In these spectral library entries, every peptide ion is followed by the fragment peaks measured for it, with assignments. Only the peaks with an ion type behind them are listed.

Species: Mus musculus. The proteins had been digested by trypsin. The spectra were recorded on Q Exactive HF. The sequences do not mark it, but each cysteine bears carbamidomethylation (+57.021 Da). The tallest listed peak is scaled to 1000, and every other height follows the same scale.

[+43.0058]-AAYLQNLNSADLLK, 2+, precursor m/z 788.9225
	115.050 ... 166 = b1
	129.102 ... 94 = y1-H2O
	130.086 ... 85 = y1-NH3
	136.076 ... 1000 = Y immonium
	147.113 ... 135 = y1
	158.092 ... 94 = a2
	186.087 ... 434 = b2
	200.139 ... 35 = int NL-CO
	201.124 ... 43 = int DL-CO
	207.113 ... 96 = int AY-CO
	228.135 ... 56 = int NL
	229.118 ... 37 = int DL
	235.108 ... 77 = int AY
	242.149 ... 80 = int LQ
	243.108 ... 33 = int QN
	249.160 ... 91 = int YL-CO
	260.197 ... 96 = y2
	274.102 ... 20 = int SAD
	277.155 ... 44 = int YL
	321.156 ... 203 = a3
	349.150 ... 501 = b3
	356.191 ... 73 = int LQN
	373.279 ... 90 = y3
	388.143 ... 72 = int NSAD
	462.235 ... 60 = b4
	488.306 ... 106 = y4
	559.343 ... 76 = y5
	646.375 ... 118 = y6
	743.384 ... 27 = y7-NH3
	760.419 ... 244 = y7
	873.507 ... 120 = y8
	970.508 ... 69 = y9-NH3
	987.547 ... 309 = y9
	1097.591 ... 29 = y10-H2O
	1098.578 ... 264 = y10-NH3
	1115.598 ... 92 = y10
	1228.685 ... 128 = y11
Assignment confidence: 90%

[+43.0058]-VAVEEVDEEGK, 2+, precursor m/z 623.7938
	115.087 ... 567 = a1
	129.102 ... 110 = y1-H2O
	130.086 ... 49 = y1-NH3
	143.082 ... 680 = b1
	143.118 ... 200 = int AV-CO
	147.113 ... 47 = y1
	171.113 ... 197 = int AV
	186.124 ... 107 = a2
	201.123 ... 201 = int VE-CO
	204.134 ... 307 = y2
	214.119 ... 1000 = b2
	229.118 ... 133 = int VE
	245.077 ... 53 = int DE
	259.091 ... 64 = int EE
	285.193 ... 68 = a3
	313.187 ... 145 = b3
	315.165 ... 134 = y3-H2O
	333.178 ... 158 = y3
	340.152 ... 57 = int VEE-H2O
	358.160 ... 49 = int VEE
	374.118 ... 46 = int DEE
	429.196 ... 34 = int AVEE
	444.207 ... 77 = y4-H2O
	462.221 ... 143 = y4
	577.244 ... 280 = y5
	676.315 ... 215 = y6
	805.358 ... 281 = y7
	916.383 ... 93 = y8-H2O
	934.401 ... 302 = y8
	1104.510 ... 76 = y10
Assignment confidence: 90%

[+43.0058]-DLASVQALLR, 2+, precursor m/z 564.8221
	86.097 ... 940 = L/I immonium
	88.040 ... 11 = D immonium
	101.071 ... 12 = Q immonium
	131.045 ... 36 = a1
	157.133 ... 15 = int LA-CO
	159.040 ... 65 = b1
	159.076 ... 16 = int AS
	159.112 ... 33 = int SV-CO
	175.119 ... 243 = y1
	185.129 ... 39 = int LA
	187.108 ... 15 = int SV
	199.181 ... 13 = int LL-CO
	200.103 ... 22 = int QA
	227.175 ... 16 = int LL
	228.135 ... 16 = int VQ
	244.128 ... 56 = a2
	271.177 ... 19 = y2-NH3
	272.124 ... 516 = b2
	288.202 ... 116 = y2
	299.171 ... 16 = int VQA
	313.186 ... 24 = int QAL
	315.166 ... 40 = a3
	325.153 ... 15 = b3-H2O
	343.162 ... 145 = b3
	386.205 ... 53 = int ASVQ
	401.286 ... 80 = y3
	412.180 ... 138 = b4-H2O
	455.299 ... 20 = y4-NH3
	472.324 ... 210 = y4
	511.248 ... 26 = b5-H2O
	583.360 ... 85 = y5-NH3
	600.382 ... 405 = y5
	699.450 ... 282 = y6
	786.483 ... 1000 = y7
	840.498 ... 33 = y8-NH3
	857.520 ... 435 = y8
Assignment confidence: 85%

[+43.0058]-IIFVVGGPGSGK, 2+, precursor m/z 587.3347
	86.097 ... 800 = L/I immonium
	120.081 ... 337 = F immonium
	129.102 ... 558 = a1
	147.112 ... 57 = y1
	157.097 ... 494 = b1
	204.133 ... 35 = y2
	219.150 ... 56 = int FV-CO
	233.165 ... 56 = int IF-CO
	242.187 ... 33 = a2
	247.145 ... 58 = int FV
	261.159 ... 35 = int IF
	270.181 ... 1000 = b2
	291.166 ... 128 = y3
	417.251 ... 439 = b3
	427.230 ... 63 = y5-H2O
	445.241 ... 343 = y5
	502.263 ... 347 = y6
	516.316 ... 56 = b4
	541.274 ... 51 = y7-H2O
	559.283 ... 682 = y7
	658.347 ... 648 = y8
	757.416 ... 298 = y9
	904.487 ... 117 = y10
Assignment confidence: 90%

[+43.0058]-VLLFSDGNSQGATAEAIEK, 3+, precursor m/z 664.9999
	143.081 ... 411 = b1
	147.113 ... 73 = y1
	173.092 ... 38 = int AT
	201.086 ... 45 = int AE
	203.067 ... 47 = int SD
	207.112 ... 40 = int FS-CO
	216.098 ... 37 = int SQ
	228.170 ... 56 = a2
	233.165 ... 82 = int LF-CO
	235.108 ... 31 = int FS
	243.134 ... 33 = int IE
	256.165 ... 1000 = b2
	258.142 ... 112 = y2-H2O
	259.102 ... 32 = int GNS
	261.159 ... 33 = int LF
	272.124 ... 65 = int AEA
	276.155 ... 155 = y2
	287.100 ... 37 = int DGN
	369.249 ... 255 = b3
	373.172 ... 57 = int ATAE
	374.132 ... 55 = int SDGN
	389.239 ... 125 = y3
	460.274 ... 178 = y4
	589.322 ... 144 = y5
	660.359 ... 195 = y6
	761.404 ... 328 = y7
	832.446 ... 106 = y8
	871.460 ... 59 = y9-H2O
	889.463 ... 643 = y9
	1017.513 ... 61 = y10
	1104.554 ... 148 = y11
Assignment confidence: 85%